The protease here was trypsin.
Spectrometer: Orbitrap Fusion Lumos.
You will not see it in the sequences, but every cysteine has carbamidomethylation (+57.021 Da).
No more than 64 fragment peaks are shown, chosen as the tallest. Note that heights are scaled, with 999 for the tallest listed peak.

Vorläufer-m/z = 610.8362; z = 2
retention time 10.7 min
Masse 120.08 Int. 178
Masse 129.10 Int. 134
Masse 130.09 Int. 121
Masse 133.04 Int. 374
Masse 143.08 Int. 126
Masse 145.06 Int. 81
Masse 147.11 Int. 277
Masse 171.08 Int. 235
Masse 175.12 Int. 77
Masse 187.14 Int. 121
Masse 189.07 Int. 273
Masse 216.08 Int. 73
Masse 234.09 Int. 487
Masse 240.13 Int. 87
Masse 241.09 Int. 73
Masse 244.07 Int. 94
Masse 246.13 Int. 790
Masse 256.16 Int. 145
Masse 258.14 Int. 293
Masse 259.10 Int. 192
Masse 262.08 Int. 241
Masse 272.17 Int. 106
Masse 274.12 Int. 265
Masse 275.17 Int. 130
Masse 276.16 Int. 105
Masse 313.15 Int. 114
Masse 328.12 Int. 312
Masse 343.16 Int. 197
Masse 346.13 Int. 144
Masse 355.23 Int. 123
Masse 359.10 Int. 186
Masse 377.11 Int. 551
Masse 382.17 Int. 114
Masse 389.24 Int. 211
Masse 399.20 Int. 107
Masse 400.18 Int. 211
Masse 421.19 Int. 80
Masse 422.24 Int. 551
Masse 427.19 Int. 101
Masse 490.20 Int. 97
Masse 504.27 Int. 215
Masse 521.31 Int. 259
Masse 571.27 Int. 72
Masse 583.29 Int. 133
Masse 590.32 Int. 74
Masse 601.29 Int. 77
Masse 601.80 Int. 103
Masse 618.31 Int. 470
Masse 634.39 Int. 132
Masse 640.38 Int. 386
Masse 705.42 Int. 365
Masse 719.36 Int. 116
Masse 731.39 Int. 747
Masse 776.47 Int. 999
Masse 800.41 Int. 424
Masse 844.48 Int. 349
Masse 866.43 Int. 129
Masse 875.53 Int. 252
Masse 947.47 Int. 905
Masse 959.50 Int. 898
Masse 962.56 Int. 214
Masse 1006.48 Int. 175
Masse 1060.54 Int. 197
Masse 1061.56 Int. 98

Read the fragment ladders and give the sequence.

The precursor has m/z 610.8362 and charge 2+, which gives a neutral mass of 1219.658 Da.

y ions in order from the C-terminus, measured from water plus a proton (19.018):
y1 147.11: +128.09 = K
y2 275.17: +128.06 = Q
y3 422.24: +147.07 = F
y4 521.31: +99.07 = V
y5 634.39: +113.08 = L/I
y6 705.42: +71.03 = A
y7 776.47: +71.05 = A
y8 875.53: +99.06 = V
y9 962.56: +87.03 = S
From the end of the y ladder to the whole peptide (MH+): 258.11 = a gap consistent with E + E

Series: b; read from: N-terminus; start: a proton (1.007):
b2 145.06: +144.05 = a gap consistent with G + S
b3 259.10: +114.04 = N
b4 346.13: +87.03 = S

These steps get as far as (144.05 Da)NSVAALVFQK, leaving the gaps open. Leu and Ile weigh the same, so both are written L.

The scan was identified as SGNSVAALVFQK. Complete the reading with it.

144.05: SG, 144.053 by calculation
Its calculated mass is 1219.656 Da, and the precursor gives 1219.658.

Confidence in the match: 0.99
Fragment matches:
  147.11 y1
  275.17 y2
  422.24 y3
  521.31 y4
  634.39 y5
  705.42 y6
  776.47 y7
  875.53 y8
  962.56 y9
  145.06 b2
  259.10 b3
  346.13 b4
  129.10 y1-H2O
  130.09 y1-NH3
  258.14 y2-NH3
  241.09 b3-H2O
  328.12 b4-H2O
  427.19 b5-H2O
  256.16 int. AAL
  355.23 int. VAAL
  120.08 F immonium
Probably mixed in: CTDLLNDLEK/2 at m/z 610.80, with b2 262.08, b3 377.11, y3 389.24, y5 618.31, y6 731.39, y7 844.48, y8 959.50